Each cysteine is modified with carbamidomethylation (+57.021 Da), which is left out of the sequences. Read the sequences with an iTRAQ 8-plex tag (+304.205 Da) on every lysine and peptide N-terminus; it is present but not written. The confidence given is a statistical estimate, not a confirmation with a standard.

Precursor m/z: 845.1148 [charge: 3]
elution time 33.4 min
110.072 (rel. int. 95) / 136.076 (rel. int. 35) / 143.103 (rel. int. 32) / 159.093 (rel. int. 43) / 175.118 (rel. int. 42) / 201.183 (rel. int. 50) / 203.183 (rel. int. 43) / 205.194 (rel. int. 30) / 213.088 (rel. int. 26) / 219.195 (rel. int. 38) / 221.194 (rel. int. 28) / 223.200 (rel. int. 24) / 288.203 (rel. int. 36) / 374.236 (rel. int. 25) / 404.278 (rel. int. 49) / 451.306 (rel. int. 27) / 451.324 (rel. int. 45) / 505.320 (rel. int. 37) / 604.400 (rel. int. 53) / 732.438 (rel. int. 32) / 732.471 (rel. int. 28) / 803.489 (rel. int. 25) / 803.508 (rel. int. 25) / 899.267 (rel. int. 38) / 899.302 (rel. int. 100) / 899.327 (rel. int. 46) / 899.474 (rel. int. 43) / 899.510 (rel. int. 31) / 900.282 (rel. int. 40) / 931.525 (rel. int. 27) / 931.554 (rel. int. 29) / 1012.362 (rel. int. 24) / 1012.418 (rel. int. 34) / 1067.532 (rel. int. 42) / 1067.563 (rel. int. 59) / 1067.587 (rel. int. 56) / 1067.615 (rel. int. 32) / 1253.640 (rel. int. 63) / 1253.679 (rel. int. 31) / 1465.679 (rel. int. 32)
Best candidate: SLVQAQHPDWPAPWVEAAAR
Certainty: 90%
Could also be: n/a
Calculated monoisotopic mass: 2532.3180 Da
Mass error: +1.8 ppm
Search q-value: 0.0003
Protein match: Hyaluronidase (HYAL2, A0ABI8ARI8)
Residues the ladder does not order: S1-L2, Q4-A5, H7-D9, P11-A12, P13-A19
Identified fragments:
110.072 (rel. int. 95) "H immonium" / 136.076 (rel. int. 35) "unassigned" / 143.103 (rel. int. 32) "unassigned" / 159.093 (rel. int. 43) "W immonium" / 175.118 (rel. int. 42) "y1" / 201.183 (rel. int. 50) "unassigned" / 203.183 (rel. int. 43) "unassigned" / 205.194 (rel. int. 30) "unassigned" / 213.088 (rel. int. 26) "unassigned" / 219.195 (rel. int. 38) "unassigned" / 221.194 (rel. int. 28) "unassigned" / 223.200 (rel. int. 24) "unassigned" / 288.203 (rel. int. 36) "unassigned" / 374.236 (rel. int. 25) "unassigned" / 404.278 (rel. int. 49) "unassigned" / 451.306 (rel. int. 27) "unassigned" / 451.324 (rel. int. 45) "unassigned" / 505.320 (rel. int. 37) "b2" / 604.400 (rel. int. 53) "b3" / 732.438 (rel. int. 32) "unassigned" / 732.471 (rel. int. 28) "unassigned" / 803.489 (rel. int. 25) "b5" / 803.508 (rel. int. 25) "unassigned" / 899.267 (rel. int. 38) "unassigned" / 899.302 (rel. int. 100) "unassigned" / 899.327 (rel. int. 46) "unassigned" / 899.474 (rel. int. 43) "y8" / 899.510 (rel. int. 31) "unassigned" / 900.282 (rel. int. 40) "unassigned" / 931.525 (rel. int. 27) "unassigned" / 931.554 (rel. int. 29) "b6" / 1012.362 (rel. int. 24) "unassigned" / 1012.418 (rel. int. 34) "unassigned" / 1067.532 (rel. int. 42) "unassigned" / 1067.563 (rel. int. 59) "y10" / 1067.587 (rel. int. 56) "unassigned" / 1067.615 (rel. int. 32) "unassigned" / 1253.640 (rel. int. 63) "y11" / 1253.679 (rel. int. 31) "unassigned" / 1465.679 (rel. int. 32) "unassigned"

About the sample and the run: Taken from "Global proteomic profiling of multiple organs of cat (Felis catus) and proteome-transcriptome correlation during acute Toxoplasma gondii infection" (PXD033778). Sampled organism(s): Felis catus. Recorded for this sample: time: 7 days post-infection. The digestion used trypsin. The instrument was TripleTOF 5600.